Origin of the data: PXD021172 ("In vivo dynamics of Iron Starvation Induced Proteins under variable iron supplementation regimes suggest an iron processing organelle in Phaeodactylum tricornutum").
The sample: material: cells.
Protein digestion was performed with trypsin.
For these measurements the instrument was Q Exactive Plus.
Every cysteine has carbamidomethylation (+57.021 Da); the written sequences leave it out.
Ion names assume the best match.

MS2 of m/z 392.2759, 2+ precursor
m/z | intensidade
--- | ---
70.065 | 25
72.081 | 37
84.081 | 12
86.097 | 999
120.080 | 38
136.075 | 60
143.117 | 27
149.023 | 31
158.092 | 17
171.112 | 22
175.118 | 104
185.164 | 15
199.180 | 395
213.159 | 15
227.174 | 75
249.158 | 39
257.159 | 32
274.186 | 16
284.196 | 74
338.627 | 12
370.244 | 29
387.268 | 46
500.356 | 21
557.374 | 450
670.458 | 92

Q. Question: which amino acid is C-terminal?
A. R = arginine.

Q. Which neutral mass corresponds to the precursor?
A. By the relation M = (m/z − 1.00728) × 2, M is 782.537 Da.

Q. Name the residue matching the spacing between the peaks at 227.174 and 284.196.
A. They sit 57.022 apart, and that matches glycine (G) (residue mass 57.021).

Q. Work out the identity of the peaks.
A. y1 +R 175.118, y2 +V 274.186, y3 +L 387.268, y4 +I 500.356, y5 +G 557.374, y6 +L 670.458, b2 +LL 227.174, b3 +G 284.196, y1-NH3 158.092, y2-NH3 257.159, y3-NH3 370.244, a2 199.180, internal LG-CO 143.117, internal LG 171.112, internal LV-CO 185.164, internal LV 213.159, imm V 72.081, imm L/I 86.097

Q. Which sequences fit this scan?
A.
1. LLGILVR, 0.99